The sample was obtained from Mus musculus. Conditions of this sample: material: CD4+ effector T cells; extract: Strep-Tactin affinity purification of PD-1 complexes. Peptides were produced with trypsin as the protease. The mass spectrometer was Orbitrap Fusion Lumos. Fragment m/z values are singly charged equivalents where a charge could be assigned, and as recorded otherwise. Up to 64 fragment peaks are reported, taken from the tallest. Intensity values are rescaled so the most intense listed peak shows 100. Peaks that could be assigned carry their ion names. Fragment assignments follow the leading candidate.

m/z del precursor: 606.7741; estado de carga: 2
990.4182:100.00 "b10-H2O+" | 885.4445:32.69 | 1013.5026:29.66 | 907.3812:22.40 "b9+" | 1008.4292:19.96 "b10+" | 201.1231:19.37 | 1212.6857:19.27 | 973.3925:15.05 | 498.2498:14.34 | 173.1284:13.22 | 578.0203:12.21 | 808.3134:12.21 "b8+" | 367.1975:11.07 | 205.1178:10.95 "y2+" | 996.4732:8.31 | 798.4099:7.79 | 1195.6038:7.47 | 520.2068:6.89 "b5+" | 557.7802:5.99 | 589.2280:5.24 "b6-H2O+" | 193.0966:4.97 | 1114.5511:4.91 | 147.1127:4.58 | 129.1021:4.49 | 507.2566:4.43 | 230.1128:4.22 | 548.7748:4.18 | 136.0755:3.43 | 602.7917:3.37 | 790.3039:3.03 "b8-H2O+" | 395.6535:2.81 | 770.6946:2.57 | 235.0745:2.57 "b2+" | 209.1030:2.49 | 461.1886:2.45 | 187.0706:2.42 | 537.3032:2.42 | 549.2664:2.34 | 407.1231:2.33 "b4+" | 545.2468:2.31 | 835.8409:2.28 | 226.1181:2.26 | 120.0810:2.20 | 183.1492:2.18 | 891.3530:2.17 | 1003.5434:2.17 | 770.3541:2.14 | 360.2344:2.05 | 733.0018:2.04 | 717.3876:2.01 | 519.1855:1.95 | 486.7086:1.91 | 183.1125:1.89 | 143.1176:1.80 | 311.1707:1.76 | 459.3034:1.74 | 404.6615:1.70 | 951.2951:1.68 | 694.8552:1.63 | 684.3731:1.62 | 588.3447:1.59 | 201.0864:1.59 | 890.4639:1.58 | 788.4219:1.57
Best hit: M[+15.9949]SGDLSSNVTVS
Probability correct: 99%
Other contenders: none in contention
Modified residues: oxidation on M1
Formula: C47H81N13O22S
Monoisotopic mass: 1211.5340 Da
Precursor error: -0.3 ppm
Intensity explained: 38%
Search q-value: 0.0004
Source protein: Keratin, type II cytoskeletal 2 epidermal (KRT2, P35908)
Position in protein: 491-502
Observed mass: 1211.534 Da
Order not fixed by the main ion series: M1-S2, G3-D4, S6-N8, V11-S12